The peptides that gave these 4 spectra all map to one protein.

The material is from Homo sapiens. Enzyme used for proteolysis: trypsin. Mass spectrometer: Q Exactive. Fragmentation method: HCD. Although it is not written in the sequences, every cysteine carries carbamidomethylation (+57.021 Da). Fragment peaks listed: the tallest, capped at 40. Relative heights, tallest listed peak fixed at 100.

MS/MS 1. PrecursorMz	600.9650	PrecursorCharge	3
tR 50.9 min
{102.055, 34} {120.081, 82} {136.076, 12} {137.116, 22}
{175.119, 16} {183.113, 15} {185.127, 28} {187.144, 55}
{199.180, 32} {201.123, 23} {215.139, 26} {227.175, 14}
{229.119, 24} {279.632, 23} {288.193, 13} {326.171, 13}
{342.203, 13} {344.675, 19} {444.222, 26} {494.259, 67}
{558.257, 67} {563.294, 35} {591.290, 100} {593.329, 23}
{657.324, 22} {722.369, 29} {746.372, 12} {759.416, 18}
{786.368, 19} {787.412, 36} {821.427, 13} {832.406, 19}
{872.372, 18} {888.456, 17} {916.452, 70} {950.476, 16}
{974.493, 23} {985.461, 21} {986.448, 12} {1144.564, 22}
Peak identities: y1 at 185.127, y4 at 558.257, y4 2+ at 279.632, y5 at 657.324, y6 at 786.368, b3 at 444.222, b4 at 591.290, b5 2+ at 344.675, b6 at 787.412, b7 at 916.452, b9 at 1144.564, y4-CH4SO at 494.259, y5-CH4SO at 593.329, y6-CH4SO at 722.369, y8-CH4SO at 950.476, a4 at 563.294, a6 at 759.416, a7 at 888.456, internal VE-CO at 201.123, internal VE at 229.119, internal PVE at 326.171, E immonium at 102.055, F immonium at 120.081, Y immonium at 136.076
Proposed peptide: R[Label:13C(6)15N(4)]YNFPVEVEVPM[Oxidation]ER[Label:13C(6)15N(4)]
Estimated probability: 98%
Other possibilities: none found

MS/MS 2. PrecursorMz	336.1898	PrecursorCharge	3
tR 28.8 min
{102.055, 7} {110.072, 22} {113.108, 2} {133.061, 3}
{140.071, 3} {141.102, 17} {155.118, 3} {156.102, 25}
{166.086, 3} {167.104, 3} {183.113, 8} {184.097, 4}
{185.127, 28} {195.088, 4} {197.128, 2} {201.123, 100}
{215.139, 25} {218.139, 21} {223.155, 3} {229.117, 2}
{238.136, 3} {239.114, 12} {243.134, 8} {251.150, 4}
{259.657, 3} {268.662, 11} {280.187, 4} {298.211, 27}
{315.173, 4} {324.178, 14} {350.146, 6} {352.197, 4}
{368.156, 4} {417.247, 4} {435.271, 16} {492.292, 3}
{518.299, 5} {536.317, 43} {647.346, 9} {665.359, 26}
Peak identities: y1 at 185.127, y2 at 298.211, y3 at 435.271, y3 2+ at 218.139, y4 at 536.317, y4 2+ at 268.662, y5 at 665.359, b2 at 229.117, y4-H2O 2+ at 259.657, y5-H2O at 647.346, y5-H2O 2+ at 324.178, a2 at 201.123, internal LE-CO at 215.139, internal HL-CO at 223.155, internal TH at 239.114, internal LE at 243.134, internal HL at 251.150, internal ETH-H2O at 350.146, internal THL at 352.197, internal ETH at 368.156, E immonium at 102.055, H immonium at 110.072
Proposed peptide: DILETHLR[Label:13C(6)15N(4)]
Estimated probability: 99%
Other possibilities: none found

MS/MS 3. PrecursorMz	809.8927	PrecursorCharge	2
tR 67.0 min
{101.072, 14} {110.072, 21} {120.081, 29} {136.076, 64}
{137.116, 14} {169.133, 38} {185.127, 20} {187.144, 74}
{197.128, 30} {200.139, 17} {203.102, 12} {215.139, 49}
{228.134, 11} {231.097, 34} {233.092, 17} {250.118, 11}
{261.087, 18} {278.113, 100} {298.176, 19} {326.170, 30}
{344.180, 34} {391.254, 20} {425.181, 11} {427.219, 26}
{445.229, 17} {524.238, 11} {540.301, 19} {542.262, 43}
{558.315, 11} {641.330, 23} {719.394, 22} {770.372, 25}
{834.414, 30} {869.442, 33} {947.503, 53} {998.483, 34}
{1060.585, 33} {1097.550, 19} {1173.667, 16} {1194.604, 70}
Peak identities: y1 at 185.127, y4 at 542.262, y5 at 641.330, y6 at 770.372, y7 at 869.442, y8 at 998.483, y9 at 1097.550, y10 at 1194.604, b2 at 278.113, b3 at 425.181, b2-NH3 at 261.087, a2 at 250.118, internal PV-CO at 169.133, internal PV at 197.128, internal PVE at 326.170, F immonium at 120.081, Y immonium at 136.076
Proposed peptide: YNFPVEVEVPMER[Label:13C(6)15N(4)]
Estimated probability: 99%
Other possibilities: none found

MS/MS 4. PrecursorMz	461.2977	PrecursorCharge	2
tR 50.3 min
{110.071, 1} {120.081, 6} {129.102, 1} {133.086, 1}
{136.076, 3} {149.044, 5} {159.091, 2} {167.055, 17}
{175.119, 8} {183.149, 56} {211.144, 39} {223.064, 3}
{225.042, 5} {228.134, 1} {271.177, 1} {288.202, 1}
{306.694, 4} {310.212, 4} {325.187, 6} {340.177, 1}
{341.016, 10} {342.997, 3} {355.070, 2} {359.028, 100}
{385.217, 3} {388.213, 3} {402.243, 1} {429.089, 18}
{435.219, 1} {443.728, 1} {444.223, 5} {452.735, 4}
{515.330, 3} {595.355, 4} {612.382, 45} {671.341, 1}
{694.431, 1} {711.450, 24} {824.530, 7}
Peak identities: y1 at 175.119, y2 at 288.202, y3 at 402.243, y4 at 515.330, y5 at 612.382, y5 2+ at 306.694, y6 at 711.450, y7 at 824.530, b2 at 211.144, b3 at 310.212, y2-NH3 at 271.177, y3-NH3 at 385.217, y5-NH3 at 595.355, a2 at 183.149, internal LN at 228.134, internal PLN at 325.187
Proposed peptide: PIVPLNIR
Estimated probability: 99%
Other possibilities: none found

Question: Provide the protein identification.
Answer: DNA-dependent protein kinase catalytic subunit (PRKDC, P78527).